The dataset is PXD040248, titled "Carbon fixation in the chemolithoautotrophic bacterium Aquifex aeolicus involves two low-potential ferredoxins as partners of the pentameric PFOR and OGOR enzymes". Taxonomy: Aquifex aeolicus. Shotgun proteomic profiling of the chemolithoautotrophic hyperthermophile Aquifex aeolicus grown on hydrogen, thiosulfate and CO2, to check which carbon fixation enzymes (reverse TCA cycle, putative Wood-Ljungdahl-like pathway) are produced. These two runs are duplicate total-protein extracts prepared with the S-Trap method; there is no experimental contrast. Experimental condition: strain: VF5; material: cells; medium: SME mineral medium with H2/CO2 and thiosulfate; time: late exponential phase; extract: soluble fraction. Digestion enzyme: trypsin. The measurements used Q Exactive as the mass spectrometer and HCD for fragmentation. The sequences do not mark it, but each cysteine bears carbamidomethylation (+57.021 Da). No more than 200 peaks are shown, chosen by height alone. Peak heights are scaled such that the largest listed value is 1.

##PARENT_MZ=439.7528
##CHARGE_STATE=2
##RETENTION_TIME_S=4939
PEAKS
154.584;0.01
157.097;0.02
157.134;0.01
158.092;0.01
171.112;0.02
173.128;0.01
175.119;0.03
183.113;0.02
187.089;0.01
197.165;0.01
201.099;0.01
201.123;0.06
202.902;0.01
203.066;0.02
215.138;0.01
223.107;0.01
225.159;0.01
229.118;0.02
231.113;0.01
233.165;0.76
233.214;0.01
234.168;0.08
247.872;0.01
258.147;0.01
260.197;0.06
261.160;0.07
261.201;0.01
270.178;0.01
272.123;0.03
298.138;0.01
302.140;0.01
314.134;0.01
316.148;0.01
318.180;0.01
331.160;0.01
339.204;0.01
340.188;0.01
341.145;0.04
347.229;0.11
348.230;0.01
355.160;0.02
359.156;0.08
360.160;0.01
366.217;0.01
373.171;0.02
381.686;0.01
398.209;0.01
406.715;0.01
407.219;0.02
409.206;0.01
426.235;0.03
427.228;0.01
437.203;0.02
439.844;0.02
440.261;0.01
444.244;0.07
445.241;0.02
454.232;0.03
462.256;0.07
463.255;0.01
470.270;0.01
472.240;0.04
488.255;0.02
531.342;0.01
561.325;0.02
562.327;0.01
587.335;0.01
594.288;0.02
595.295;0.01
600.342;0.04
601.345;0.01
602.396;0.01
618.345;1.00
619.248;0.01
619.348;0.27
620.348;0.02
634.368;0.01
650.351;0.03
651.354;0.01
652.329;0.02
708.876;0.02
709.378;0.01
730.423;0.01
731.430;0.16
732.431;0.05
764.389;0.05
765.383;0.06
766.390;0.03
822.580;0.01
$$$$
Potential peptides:
- FIGVDSLK - confident, 99%
Modifications: none | Molecular formula: C41H67N9O12 | Theoretical neutral mass: 877.4909 Da | Precursor mass error: +0.1 ppm | Share of listed intensity explained: 77% | Cleavages seen: 6 of 7
Fragment annotation: 157.097 internal-GV | 171.112 internal-IG | 173.128 internal-SL-CO | 183.113 internal-SL-H2O | 201.123 internal-SL | 203.066 internal-DS | 233.165 a2+ | 234.168 a2+ M+1 | 260.197 y2+ | 261.160 b2+ | 261.201 y2+ M+1 | 272.123 internal-GVD | 298.138 internal-DSL-H2O | 316.148 internal-DSL | 318.180 b3+ | 347.229 y3+ | 348.230 y3+ M+1 | 359.156 internal-GVDS | 360.160 internal-GVDS M+1 | 366.217 y7++ | 444.244 y4-H2O+ | 462.256 y4+ | 463.255 y4+ M+1 | 561.325 y5+ | 562.327 y5+ M+1 | 618.345 y6+ | 619.348 y6+ M+1 | 620.348 y6+ M+2 | 731.430 y7+ | 732.431 y7+ M+1